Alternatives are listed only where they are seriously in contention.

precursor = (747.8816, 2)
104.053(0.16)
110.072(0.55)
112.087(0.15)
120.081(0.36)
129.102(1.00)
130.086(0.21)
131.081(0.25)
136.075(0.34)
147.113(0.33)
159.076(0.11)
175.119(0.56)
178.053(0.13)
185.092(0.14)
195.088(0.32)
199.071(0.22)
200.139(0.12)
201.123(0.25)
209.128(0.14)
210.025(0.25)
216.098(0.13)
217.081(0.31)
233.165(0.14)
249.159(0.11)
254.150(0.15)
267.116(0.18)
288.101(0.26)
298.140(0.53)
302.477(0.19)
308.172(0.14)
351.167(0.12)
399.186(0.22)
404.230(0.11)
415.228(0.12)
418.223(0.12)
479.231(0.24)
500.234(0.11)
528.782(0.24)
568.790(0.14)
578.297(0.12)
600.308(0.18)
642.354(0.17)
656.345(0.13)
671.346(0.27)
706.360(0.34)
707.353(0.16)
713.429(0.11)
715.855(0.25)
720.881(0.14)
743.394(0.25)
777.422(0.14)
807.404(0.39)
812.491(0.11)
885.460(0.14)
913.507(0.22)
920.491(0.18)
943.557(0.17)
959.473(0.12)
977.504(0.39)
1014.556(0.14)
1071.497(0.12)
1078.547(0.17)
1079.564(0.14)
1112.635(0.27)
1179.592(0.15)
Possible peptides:
* DTVTTGLTGAVNM(ox)AK, probability 90%
Modified residues: oxidation on M13
Molecular formula: C61H107N17O24S
Calculated mass: 1493.7396 Da
Matched intensity: 43%
Cleavages seen: 10 of 14
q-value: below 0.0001
Precursor neutral mass: 1493.749 Da
Stretches of unproven order: D1-T2, G9-A10, N12-A14
Fragment ions: y1-18 at 129.102, b3-18 at 298.140, y10 at 977.504, y8 at 807.404, y7 at 706.360, y1 at 147.113, b2 at 217.081, y2-17 at 201.123, y4 at 479.231, b4-18 at 399.186, y10-64 at 913.507, b2-18 at 199.071, y1-17 at 130.086, y9 at 920.491, y11 at 1078.547, y7-64 at 642.354, Imm-M at 104.053, y12 at 1179.592, y11-64 at 1014.556, y2-18 at 200.139, y5 at 578.297, y4-64 at 415.228, b5-18 at 500.234

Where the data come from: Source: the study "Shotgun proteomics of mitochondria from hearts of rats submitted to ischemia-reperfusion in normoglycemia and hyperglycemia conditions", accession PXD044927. Derived from Rattus norvegicus. The sample: material: cardiac mitochondria; treatment: ex vivo ischemia-reperfusion; medium: hyperglycemic Krebs-Henseleit buffer. Digestion: trypsin. MS/MS acquired on Q Exactive HF.